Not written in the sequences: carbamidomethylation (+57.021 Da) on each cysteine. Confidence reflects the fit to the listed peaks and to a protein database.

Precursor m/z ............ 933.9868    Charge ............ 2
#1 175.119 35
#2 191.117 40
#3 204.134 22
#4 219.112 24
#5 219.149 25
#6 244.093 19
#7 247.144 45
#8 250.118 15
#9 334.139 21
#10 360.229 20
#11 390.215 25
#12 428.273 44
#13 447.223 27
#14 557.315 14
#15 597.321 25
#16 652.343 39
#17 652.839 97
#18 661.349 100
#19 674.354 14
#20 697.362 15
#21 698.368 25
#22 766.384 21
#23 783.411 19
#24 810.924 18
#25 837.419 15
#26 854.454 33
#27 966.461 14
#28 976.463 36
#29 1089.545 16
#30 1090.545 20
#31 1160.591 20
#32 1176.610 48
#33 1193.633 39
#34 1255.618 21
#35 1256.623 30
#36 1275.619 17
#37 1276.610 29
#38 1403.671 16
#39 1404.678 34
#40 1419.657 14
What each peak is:
m/z 175.12: y1
m/z 428.27: y3
m/z 557.32: y4
m/z 783.41: y6
m/z 854.45: y7
m/z 1193.63: y10
m/z 597.32: y10^2
m/z 661.35: y11^2
m/z 810.92: y14^2
m/z 247.14: b2
m/z 360.23: b3
m/z 674.35: b6
m/z 766.38: y6-NH3
m/z 837.42: y7-NH3
m/z 966.46: y8-NH3
m/z 1176.61: y10-NH3
m/z 652.34: y11-H2O^2
m/z 652.84: y11-NH3^2
m/z 219.15: a2
m/z 244.09: internal-DQ
m/z 447.22: internal-FLAD
Peptide call: VFLADQPIEAPEEPRR (prob. 0.99)
PTMs: none
Monoisotopic mass: 1865.9636 Da
Bonds covered: 9 of 15
Protein: Utrophin (UTRN, P46939)
Organism: Homo sapiens
Observed mass: 1865.959 Da
Residues whose order the peaks leave open: V1-F2, A4-D5, P7-E9, P11-E12, P14-R15

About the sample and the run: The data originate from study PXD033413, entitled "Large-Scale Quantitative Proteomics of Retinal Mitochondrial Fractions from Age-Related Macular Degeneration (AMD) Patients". The sample material stems from Homo sapiens. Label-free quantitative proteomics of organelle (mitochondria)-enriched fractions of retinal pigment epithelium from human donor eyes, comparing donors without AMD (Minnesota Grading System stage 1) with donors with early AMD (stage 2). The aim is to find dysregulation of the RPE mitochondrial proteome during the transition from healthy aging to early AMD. Conditions of this sample: material: retinal pigment epithelium, organelle-enriched fraction; clinical group: early AMD (Minnesota Grading System stage 2). Digest: trypsin. Instrument | Orbitrap Fusion Lumos.